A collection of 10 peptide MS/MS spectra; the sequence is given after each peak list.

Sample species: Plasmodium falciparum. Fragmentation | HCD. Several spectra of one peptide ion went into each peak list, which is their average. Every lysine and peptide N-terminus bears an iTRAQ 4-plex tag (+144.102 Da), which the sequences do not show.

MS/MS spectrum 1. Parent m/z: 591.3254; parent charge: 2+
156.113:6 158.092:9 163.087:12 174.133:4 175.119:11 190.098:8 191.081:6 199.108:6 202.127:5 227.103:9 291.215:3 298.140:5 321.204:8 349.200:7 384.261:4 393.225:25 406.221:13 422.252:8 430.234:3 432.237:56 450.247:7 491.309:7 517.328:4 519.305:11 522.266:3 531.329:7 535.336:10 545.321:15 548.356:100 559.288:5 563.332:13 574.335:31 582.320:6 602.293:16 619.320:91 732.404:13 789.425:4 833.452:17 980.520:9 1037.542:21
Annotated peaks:
m/z 175.119: y1
m/z 393.225: y3
m/z 522.266: y4
m/z 619.320: y5
m/z 732.404: y6
m/z 833.452: y7
m/z 980.520: y8
m/z 349.200: b2
m/z 450.247: b3
m/z 563.332: b4
m/z 789.425: b6
m/z 158.092: y1-NH3
m/z 602.293: y5-NH3
m/z 432.237: b3-H2O
m/z 545.321: b4-H2O
m/z 321.204: a2
m/z 422.252: a3
m/z 535.336: a4
m/z 582.320: parent-H2O^2
m/z 199.108: internal PE-CO
m/z 227.103: internal PE
m/z 298.140: internal PEA
Peptide call: GFTIPEAFR, near certain, 99%

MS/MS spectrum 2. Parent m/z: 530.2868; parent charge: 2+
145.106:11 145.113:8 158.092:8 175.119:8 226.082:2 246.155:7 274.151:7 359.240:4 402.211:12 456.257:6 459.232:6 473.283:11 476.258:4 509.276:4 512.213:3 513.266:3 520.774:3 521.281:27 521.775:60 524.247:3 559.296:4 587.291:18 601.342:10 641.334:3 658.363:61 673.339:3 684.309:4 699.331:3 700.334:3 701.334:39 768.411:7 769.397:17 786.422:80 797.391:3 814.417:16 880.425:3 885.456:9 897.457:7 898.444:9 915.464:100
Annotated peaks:
m/z 175.119: y1
m/z 246.155: y2
m/z 359.240: y3
m/z 473.283: y4
m/z 601.342: y5
m/z 658.363: y6
m/z 786.422: y7
m/z 274.151: b1
m/z 402.211: b2
m/z 459.232: b3
m/z 587.291: b4
m/z 701.334: b5
m/z 814.417: b6
m/z 885.456: b7
m/z 158.092: y1-NH3
m/z 456.257: y4-NH3
m/z 641.334: y6-NH3
m/z 769.397: y7-NH3
m/z 684.309: b5-NH3
m/z 797.391: b6-NH3
m/z 559.296: a4
m/z 673.339: a5
m/z 521.281: parent-H2O^2
m/z 521.775: parent-NH3^2
m/z 145.106: cleaved tag
Peptide call: EQGQNLAR, near certain, 99%

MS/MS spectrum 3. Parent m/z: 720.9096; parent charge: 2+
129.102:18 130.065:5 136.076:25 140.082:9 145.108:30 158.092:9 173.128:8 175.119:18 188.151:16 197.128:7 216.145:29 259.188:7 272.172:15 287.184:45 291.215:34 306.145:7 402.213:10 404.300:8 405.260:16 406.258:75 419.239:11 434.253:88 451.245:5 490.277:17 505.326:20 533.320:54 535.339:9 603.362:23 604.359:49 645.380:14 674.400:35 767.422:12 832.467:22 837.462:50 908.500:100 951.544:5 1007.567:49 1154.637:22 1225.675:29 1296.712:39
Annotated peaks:
m/z 175.119: y1
m/z 272.172: y2
m/z 419.239: y3
m/z 490.277: y4
m/z 603.362: y5
m/z 674.400: y6
m/z 837.462: y7
m/z 908.500: y8
m/z 1007.567: y9
m/z 1154.637: y10
m/z 1225.675: y11
m/z 216.145: b1
m/z 287.184: b2
m/z 434.253: b3
m/z 533.320: b4
m/z 604.359: b5
m/z 767.422: b6
m/z 951.544: b8
m/z 158.092: y1-NH3
m/z 402.213: y3-NH3
m/z 188.151: a1
m/z 259.188: a2
m/z 406.258: a3
m/z 505.326: a4
m/z 306.145: internal AYA
m/z 136.076: Y immonium
m/z 145.108: cleaved tag
Peptide call: AAFVAYALAFPR, near certain, 99%

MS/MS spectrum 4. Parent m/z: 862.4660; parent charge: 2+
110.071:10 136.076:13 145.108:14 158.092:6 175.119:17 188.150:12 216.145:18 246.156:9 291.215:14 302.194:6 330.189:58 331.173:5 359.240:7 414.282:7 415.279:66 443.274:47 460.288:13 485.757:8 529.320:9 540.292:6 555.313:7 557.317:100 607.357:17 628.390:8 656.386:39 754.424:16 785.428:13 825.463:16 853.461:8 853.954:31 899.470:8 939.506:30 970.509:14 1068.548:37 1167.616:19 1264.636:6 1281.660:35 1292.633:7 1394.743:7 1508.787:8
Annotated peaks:
m/z 175.119: y1
m/z 246.156: y2
m/z 359.240: y3
m/z 460.288: y4
m/z 607.357: y5
m/z 754.424: y6
m/z 825.463: y7
m/z 939.506: y8
m/z 1068.548: y9
m/z 1167.616: y10
m/z 1281.660: y11
m/z 1394.743: y12
m/z 1508.787: y13
m/z 216.145: b1
m/z 330.189: b2
m/z 443.274: b3
m/z 557.317: b4
m/z 656.386: b5
m/z 785.428: b6
m/z 899.470: b7
m/z 970.509: b8
m/z 1264.636: b10
m/z 158.092: y1-NH3
m/z 540.292: b4-NH3
m/z 188.150: a1
m/z 302.194: a2
m/z 415.279: a3
m/z 529.320: a4
m/z 628.390: a5
m/z 853.461: parent-H2O^2
m/z 853.954: parent-NH3^2
m/z 145.108: cleaved tag
Peptide call: ANINVENAFFTLAR, near certain, 99%

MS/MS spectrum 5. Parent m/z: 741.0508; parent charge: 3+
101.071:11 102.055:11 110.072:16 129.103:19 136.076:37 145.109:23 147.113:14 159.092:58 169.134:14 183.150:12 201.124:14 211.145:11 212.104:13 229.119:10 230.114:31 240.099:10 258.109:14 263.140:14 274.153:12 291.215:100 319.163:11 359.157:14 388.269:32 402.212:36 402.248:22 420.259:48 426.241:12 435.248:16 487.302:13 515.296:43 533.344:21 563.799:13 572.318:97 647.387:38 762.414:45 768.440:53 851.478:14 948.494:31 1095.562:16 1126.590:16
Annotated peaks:
m/z 291.215: y1
m/z 420.259: y2
m/z 533.344: y3
m/z 647.387: y4
m/z 762.414: y5
m/z 948.494: y6
m/z 1095.562: y7
m/z 274.153: b1
m/z 402.212: b2
m/z 515.296: b3
m/z 572.318: b4
m/z 768.440: b6
m/z 1126.590: b9
m/z 402.248: y2-H2O
m/z 851.478: b7-H2O
m/z 487.302: a3
m/z 201.124: internal VT
m/z 212.104: internal TQ-H2O
m/z 230.114: internal TQ
m/z 240.099: internal QE-H2O
m/z 258.109: internal QE
m/z 359.157: internal TQE
m/z 426.241: internal PVTQ
m/z 101.071: Q immonium
m/z 102.055: E immonium
m/z 159.092: W immonium
m/z 145.109: cleaved tag
Peptide call: EQLGPVTQEFWDNLEK, near certain, 99%

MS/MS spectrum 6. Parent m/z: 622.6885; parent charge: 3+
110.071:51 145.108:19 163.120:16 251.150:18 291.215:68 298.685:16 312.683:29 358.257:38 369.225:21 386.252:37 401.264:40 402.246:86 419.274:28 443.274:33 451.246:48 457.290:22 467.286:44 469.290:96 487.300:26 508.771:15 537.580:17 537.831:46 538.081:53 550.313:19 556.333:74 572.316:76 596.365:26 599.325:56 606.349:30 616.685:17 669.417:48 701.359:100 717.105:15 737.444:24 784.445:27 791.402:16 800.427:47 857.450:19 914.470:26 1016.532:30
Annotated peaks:
m/z 291.215: y1
m/z 419.274: y2
m/z 556.333: y3
m/z 669.417: y4
m/z 784.445: y5
m/z 1016.532: y7
m/z 508.771: y7^2
m/z 386.252: b3
m/z 487.300: b4
m/z 312.683: b5^2
m/z 737.444: b6
m/z 369.225: b6^2
m/z 599.325: b10^2
m/z 401.264: y2-H2O
m/z 402.246: y2-NH3
m/z 469.290: b4-H2O
m/z 606.349: b5-H2O
m/z 467.286: b8-H2O^2
m/z 358.257: a3
m/z 616.685: parent-H2O^3
m/z 251.150: internal HI
m/z 110.071: H immonium
m/z 145.108: cleaved tag
Peptide call: AGLTHIITMDLHQK, near certain, 99%

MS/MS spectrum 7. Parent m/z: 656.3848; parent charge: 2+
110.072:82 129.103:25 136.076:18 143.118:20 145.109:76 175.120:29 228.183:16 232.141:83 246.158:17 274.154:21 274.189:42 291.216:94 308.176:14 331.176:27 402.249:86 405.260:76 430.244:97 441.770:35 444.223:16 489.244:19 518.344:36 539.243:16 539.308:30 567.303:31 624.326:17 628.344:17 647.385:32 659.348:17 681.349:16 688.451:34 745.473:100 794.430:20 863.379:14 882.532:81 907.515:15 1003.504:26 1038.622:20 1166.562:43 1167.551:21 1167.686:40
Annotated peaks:
m/z 291.216: y1
m/z 405.260: y2
m/z 518.344: y3
m/z 688.451: y5
m/z 745.473: y6
m/z 882.532: y7
m/z 441.770: y7^2
m/z 1038.622: y9
m/z 274.154: b1
m/z 331.176: b2
m/z 430.244: b3
m/z 567.303: b4
m/z 624.326: b5
m/z 681.349: b6
m/z 794.430: b7
m/z 907.515: b8
m/z 274.189: y1-NH3
m/z 246.158: a1
m/z 402.249: a3
m/z 539.308: a4
m/z 647.385: parent-H2O^2
m/z 110.072: H immonium
m/z 145.109: cleaved tag
Peptide call: EGVHGGLINK, near certain, 99%

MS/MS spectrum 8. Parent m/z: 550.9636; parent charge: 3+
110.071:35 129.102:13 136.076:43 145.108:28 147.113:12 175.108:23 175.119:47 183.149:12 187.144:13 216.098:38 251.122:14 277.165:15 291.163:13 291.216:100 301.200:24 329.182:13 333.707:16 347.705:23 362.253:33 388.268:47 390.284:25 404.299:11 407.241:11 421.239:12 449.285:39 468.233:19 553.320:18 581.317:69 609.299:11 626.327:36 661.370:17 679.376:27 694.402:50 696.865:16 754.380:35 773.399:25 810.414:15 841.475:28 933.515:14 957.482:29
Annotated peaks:
m/z 291.216: y1
m/z 362.253: y2
m/z 449.285: y3
m/z 679.376: y5
m/z 810.414: y6
m/z 957.482: y7
m/z 468.233: b3
m/z 581.317: b4
m/z 291.163: b4^2
m/z 694.402: b5
m/z 347.705: b5^2
m/z 841.475: b6
m/z 421.239: b6^2
m/z 661.370: y5-H2O
m/z 553.320: a4
m/z 110.071: H immonium
m/z 145.108: cleaved tag
Peptide call: EHGLIFMETSAK, near certain, 99%

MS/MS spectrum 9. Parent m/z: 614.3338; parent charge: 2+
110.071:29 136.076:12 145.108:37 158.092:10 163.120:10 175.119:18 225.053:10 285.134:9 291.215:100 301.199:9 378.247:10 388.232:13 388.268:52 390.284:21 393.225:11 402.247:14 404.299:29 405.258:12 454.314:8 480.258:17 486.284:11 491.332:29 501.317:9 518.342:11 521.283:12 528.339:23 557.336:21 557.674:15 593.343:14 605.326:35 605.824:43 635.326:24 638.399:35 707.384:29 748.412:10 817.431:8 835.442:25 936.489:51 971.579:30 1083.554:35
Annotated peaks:
m/z 175.119: y1
m/z 480.258: y4
m/z 593.343: y5
m/z 707.384: y6
m/z 936.489: y8
m/z 393.225: b2
m/z 521.283: b3
m/z 635.326: b4
m/z 748.412: b5
m/z 835.442: b6
m/z 158.092: y1-NH3
m/z 817.431: b6-H2O
m/z 605.326: parent-H2O^2
m/z 605.824: parent-NH3^2
m/z 145.108: cleaved tag
Peptide call: FTQNLSAFR, near certain, 99%

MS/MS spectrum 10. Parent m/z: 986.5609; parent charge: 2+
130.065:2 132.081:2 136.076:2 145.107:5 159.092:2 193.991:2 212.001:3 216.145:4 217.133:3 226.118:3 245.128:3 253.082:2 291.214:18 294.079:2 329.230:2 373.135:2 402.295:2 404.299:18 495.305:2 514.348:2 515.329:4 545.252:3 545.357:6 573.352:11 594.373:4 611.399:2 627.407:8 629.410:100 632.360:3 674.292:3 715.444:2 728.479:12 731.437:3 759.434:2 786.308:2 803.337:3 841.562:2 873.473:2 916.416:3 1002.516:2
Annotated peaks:
m/z 291.214: y1
m/z 404.299: y2
m/z 629.410: y4
m/z 728.479: y5
m/z 841.562: y6
m/z 216.145: b1
m/z 329.230: b2
m/z 573.352: b4
m/z 759.434: b5
m/z 873.473: b6
m/z 1002.516: b7
m/z 514.348: y3-H2O
m/z 515.329: y3-NH3
m/z 611.399: y4-H2O
m/z 545.357: a4
m/z 731.437: a5
m/z 217.133: internal PF-CO
m/z 226.118: internal PQ
m/z 245.128: internal PF
m/z 373.135: internal NEE
m/z 545.252: internal PFWN
m/z 674.292: internal PFWNE
m/z 803.337: internal PFWNEE
m/z 159.092: W immonium
m/z 145.107: cleaved tag
Peptide call: ALPFWNEEIVPQIK, near certain, 99%